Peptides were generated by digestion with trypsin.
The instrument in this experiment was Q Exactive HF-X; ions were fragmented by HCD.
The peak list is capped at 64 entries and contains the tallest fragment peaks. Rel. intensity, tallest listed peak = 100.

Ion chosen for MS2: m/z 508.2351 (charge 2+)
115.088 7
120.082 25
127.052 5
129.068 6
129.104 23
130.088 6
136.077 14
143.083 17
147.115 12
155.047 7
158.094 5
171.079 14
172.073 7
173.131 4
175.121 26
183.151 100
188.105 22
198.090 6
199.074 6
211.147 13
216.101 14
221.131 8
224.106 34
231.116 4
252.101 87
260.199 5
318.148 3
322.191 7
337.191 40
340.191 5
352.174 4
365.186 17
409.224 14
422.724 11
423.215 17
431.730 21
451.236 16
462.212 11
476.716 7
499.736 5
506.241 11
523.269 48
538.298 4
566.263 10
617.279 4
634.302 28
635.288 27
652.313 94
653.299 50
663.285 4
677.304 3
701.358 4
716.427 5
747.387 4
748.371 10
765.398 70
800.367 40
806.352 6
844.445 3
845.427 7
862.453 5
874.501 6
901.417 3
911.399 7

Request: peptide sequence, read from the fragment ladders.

The precursor ion at m/z 508.2351 carries charge 2+, so its neutral mass is 1014.456 Da.

Start at 19.018 (water plus a proton) and follow the y series from the C-terminus:
y1 175.121: +156.103 = R
y3 451.236: +276.115 = possibly E + F
y4 566.263: +115.027 = D
y5 653.299: +87.036 = S
y6 800.367: +147.068 = F
y7 901.417: +101.050 = T
End of the y ladder to MH+: 114.05 = N

That gives NTFSD[276.115 Da]R; these steps do not settle the rest.

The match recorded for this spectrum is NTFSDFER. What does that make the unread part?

- FE: calculated 276.111, observed 276.115
The whole peptide comes to 1014.441 Da, against 1014.456 measured.

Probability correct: 0.99
Fragment matches: 120.08 -> imm F | 158.09 -> y1-NH3 | 175.12 -> y1 | 188.11 -> a2 | 198.09 -> b2-H2O | 199.07 -> b2-NH3 | 216.10 -> b2 | 318.15 -> y5-H2O 2+ | 451.24 -> y3 | 566.26 -> y4 | 635.29 -> y5-H2O | 653.30 -> y5 | 800.37 -> y6 | 901.42 -> y7